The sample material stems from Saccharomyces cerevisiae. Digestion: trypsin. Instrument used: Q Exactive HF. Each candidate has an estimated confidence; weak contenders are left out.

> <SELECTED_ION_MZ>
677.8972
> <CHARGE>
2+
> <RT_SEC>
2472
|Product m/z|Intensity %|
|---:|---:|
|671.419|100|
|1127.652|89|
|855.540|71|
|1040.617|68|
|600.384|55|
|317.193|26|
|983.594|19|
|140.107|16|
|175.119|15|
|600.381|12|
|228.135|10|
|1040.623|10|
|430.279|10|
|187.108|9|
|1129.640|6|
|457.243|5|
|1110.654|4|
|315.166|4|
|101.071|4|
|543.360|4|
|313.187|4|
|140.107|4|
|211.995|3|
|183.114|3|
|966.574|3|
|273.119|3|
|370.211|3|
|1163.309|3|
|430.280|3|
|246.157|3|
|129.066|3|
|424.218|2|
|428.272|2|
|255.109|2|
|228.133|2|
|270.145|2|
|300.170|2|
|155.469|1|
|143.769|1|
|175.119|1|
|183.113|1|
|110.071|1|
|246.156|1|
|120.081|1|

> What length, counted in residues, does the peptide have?
14 residues long.

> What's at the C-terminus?
R (arginine).

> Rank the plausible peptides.
GAVSGQK[+56.0262]AGLIAAR
Estimated confidence: 0.90

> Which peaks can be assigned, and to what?
a2 at 101.071, b2 at 129.066, y1 at 175.119, internal-VS at 187.108, b3 at 228.135, y2 at 246.156, internal-SGQ-H2O at 255.109, internal-SGQ at 273.119, y3-NH3 at 300.170, internal-QK[+56.0262] at 313.187, b4 at 315.166, y3 at 317.193, internal-GQK[+56.0262] at 370.211, y8^2 at 428.272, y4 at 430.279, internal-SGQK[+56.0262] at 457.243, y5 at 543.360, y6 at 600.384, y7 at 671.419, y8 at 855.540, y9-NH3 at 966.574, y9 at 983.594, y10 at 1040.623, y11 at 1127.652

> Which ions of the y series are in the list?
y1, y2, y3, y4, y5, y6, y7, y8, y9, y10 and y11.

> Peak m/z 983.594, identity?
At m/z 983.594 the ion is y9, which denotes the last 9 residues (QKAGLIAAR), charge 1+.